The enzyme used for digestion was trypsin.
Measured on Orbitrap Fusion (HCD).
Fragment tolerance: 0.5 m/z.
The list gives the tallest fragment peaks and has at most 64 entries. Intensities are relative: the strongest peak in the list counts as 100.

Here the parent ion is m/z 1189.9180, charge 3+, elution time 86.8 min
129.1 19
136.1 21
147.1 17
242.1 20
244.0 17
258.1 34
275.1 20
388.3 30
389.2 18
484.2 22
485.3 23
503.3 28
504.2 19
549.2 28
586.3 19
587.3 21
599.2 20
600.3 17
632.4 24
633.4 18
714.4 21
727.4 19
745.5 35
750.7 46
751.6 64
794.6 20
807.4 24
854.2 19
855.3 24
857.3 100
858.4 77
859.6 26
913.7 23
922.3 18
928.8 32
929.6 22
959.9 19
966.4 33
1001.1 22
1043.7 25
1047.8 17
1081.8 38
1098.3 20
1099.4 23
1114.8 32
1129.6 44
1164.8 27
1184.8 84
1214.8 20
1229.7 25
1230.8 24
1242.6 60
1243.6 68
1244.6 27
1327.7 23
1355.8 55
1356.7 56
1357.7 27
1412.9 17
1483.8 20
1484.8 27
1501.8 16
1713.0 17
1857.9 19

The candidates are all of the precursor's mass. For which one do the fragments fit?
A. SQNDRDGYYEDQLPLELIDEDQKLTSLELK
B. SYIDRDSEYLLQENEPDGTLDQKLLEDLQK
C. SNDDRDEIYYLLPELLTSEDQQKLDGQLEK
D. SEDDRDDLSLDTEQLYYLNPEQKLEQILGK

B.

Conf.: firm
Ions assigned: y15++ (857.3) | b10 (1242.6) | b11 or b23++ (1355.8) | b9 (1129.6) | y6 (745.5) | b8 (966.4) | b15++ (928.8) | y9 (1114.8) | y3 (388.3) | y4 (503.3) | y10 (1229.7) | y5 (632.4) | y4-H2O (485.3) | a11 (1327.7) | b8++ (484.2) | imm. Y (136.1) | b12 or y13-NH3 (1483.8) | y2 (275.1) | y19-H2O++ (1098.3) | y6-H2O (727.4) | y1-H2O (129.1) | y1 (147.1) | y15 (1713.0)